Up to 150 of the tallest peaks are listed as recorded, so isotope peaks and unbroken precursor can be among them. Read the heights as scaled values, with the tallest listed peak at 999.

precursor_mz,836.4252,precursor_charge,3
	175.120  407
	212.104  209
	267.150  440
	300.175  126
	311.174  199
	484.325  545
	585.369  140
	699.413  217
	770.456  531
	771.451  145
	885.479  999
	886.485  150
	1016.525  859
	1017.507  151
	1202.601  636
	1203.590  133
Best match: FFP(+15.99)NVTDVAGQLWMDANTPLVR (low); else FFPNVTDVAGQLWM(+15.99)DANTPLVR (low)
The fragments leave the site open.
Labelled peaks under the best match:
  175.120 y1
  484.325 y4
  585.369 y5
  699.413 y6
  770.456 y7
  885.479 y8
  1016.525 y9
  1202.601 y10
  267.150 a2
  886.485 y8 isotope

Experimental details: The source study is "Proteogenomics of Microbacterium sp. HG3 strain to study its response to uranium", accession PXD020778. organism=Microbacterium sp. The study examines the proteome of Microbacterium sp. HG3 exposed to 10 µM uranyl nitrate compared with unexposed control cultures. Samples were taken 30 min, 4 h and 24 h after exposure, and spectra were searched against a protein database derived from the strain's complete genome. Conditions of this sample: strain: HG3. Digested with trypsin. MS used: Q Exactive HF.